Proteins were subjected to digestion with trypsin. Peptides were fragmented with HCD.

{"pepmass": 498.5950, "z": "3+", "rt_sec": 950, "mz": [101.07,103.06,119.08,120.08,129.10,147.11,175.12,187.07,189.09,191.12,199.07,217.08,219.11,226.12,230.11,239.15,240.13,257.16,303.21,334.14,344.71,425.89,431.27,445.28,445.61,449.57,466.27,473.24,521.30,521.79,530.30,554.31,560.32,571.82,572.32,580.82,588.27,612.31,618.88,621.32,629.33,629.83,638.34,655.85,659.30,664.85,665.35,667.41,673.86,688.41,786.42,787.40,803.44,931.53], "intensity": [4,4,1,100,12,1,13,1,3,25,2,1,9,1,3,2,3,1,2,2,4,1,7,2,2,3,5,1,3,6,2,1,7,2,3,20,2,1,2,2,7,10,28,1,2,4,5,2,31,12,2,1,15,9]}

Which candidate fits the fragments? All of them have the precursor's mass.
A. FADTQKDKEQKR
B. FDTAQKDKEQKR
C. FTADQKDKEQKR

Pick A, FADTQKDKEQKR.

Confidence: 90%
Ion assignments: 175.12 y1; 303.21 y2; 431.27 y3; 560.32 y4; 688.41 y5; 344.71 y5(2+); 803.44 y6; 931.53 y7; 466.27 y7(2+); 530.30 y8(2+); 580.82 y9(2+); 638.34 y10(2+); 425.89 y10(3+); 673.86 y11(2+); 449.57 y11(3+); 219.11 b2; 334.14 b3; 786.42 y6-17; 521.30 y8-18(2+); 521.79 y8-17(2+); 571.82 y9-18(2+); 629.33 y10-18(2+); 629.83 y10-17(2+); 664.85 y11-18(2+); 191.12 a2; 187.07 internal AD; 189.09 internal DT-28; 199.07 internal DT-18; 217.08 internal DT; 230.11 internal TQ; 257.16 internal QK; 473.24 internal DTQK; 101.07 imm(Q); 120.08 imm(F); 665.35 y11-18(2+) isotope